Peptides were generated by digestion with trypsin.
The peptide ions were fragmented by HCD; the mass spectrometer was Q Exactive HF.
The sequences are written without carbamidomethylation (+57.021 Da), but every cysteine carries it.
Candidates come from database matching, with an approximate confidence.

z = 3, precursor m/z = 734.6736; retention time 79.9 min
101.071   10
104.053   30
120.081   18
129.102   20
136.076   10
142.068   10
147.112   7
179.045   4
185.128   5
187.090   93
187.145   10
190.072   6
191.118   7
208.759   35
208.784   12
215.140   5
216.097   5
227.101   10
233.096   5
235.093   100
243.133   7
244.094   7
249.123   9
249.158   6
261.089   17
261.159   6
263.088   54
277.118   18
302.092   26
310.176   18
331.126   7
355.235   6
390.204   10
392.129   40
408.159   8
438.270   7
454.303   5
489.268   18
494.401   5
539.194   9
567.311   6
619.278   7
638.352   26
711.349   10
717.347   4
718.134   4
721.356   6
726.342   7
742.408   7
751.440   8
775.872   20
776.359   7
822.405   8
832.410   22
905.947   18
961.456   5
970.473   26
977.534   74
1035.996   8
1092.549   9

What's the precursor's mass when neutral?
(m/z − 1.00728) × 3 = 2200.999 Da.

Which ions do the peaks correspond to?
mz,ion
147.11,y(1)+ +K
310.18,y(2)+ +Y
438.27,y(3)+ +K
567.31,y(4)+ +E
638.35,y(5)+ +A
751.44,y(6)+ +I
977.53,y(8)+ +PE
489.27,y(8)++
1092.55,y(9)+ +D
711.35,y(12)++ +NSQ
775.87,y(13)++ +E
832.41,y(14)++ +L
905.95,y(15)++ +F
970.47,y(16)++ +E
1036.00,y(17)++ +M
263.09,b(2)+ +MM
392.13,b(3)+ +E
539.19,b(4)+ +F
129.10,y(1)-H2O+
961.46,y(16)-H2O++
235.09,a(2)+
185.13,internal-IA
215.14,internal-LE-CO
216.10,internal-SQ
227.10,internal-PE
233.10,internal-ME-CO
243.13,internal-LE
244.09,internal-EN
249.12,internal-EF-CO
261.09,internal-ME
261.16,internal-FL
277.12,internal-EF
331.13,internal-ENS
390.20,internal-EFL
408.16,internal-MEF
101.07,Q immonium
104.05,M immonium
120.08,F immonium
136.08,Y immonium

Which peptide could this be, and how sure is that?
* MMEFLENSQDPEIAEKYK (0.99)

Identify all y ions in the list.
y1, y2, y3, y4, y5, y6, y8, y9, y12, y13, y14, y15, y16 and y17.

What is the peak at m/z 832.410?
The annotation at m/z 832.410 is y(14)++, which stands for the last 14 residues (LENSQDPEIAEKYK), charge 2+.

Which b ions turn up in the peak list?
b2, b3 and b4.